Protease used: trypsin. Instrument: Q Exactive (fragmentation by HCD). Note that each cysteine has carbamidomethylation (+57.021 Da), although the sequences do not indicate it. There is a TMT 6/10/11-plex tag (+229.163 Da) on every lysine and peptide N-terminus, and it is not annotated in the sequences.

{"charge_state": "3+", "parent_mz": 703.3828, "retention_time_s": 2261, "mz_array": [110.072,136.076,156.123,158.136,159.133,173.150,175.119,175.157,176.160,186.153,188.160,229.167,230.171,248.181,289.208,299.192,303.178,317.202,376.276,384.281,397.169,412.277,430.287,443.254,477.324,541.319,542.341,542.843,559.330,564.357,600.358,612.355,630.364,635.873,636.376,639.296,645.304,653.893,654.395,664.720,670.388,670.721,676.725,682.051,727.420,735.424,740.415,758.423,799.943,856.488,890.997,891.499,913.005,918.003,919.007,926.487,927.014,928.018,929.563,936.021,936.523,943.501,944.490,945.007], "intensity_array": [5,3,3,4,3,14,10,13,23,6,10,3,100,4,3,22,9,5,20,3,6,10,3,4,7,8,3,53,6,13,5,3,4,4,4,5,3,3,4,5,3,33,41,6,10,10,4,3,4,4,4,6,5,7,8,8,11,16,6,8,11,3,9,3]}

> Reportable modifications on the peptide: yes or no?
Yes. Reportable: phosphorylation on S1.

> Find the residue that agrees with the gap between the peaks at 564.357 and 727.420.
The gap amounts to 163.063; the matching residue is tyrosine (Y) at residue mass 163.063.

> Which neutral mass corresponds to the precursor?
2107.127 Da [(m/z − 1.00728) × 3].

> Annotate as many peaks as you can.
376.276 -> y1 +K | 477.324 -> y2 +T | 564.357 -> y3 +S | 727.420 -> y4 +Y | 542.843 -> y5^2 +K | 600.358 -> y6^2 +D | 635.873 -> y7^2 +A | 735.424 -> y9^2 +AQ | 799.943 -> y10^2 +E | 856.488 -> y11^2 +L | 397.169 -> b1 +S(ph) | 639.296 -> b3 +LE | 412.277 -> b2-H3PO4 | 541.319 -> b3-H3PO4 | 612.355 -> b4-H3PO4 | 740.415 -> b5-H3PO4 | 926.487 -> b7-H3PO4 | 670.721 -> precursor-H3PO4^3 | 136.076 -> imm Y | 230.171 -> intact tag | 636.376 -> y7^2 M+1

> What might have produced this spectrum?
S(ph)LEAQADKYSTK - 95%

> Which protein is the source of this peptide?
Tropomyosin beta chain (Tpm2, P58774), residues 206 to 217.

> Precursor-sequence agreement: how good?
Since the calculated m/z is 703.3796, the error works out to +4.5 ppm.

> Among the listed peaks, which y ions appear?
y1, y2, y3, y4, y5, y6, y7, y9, y10 and y11.

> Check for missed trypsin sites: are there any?
Missed cleavages: 1; C-terminal to K8.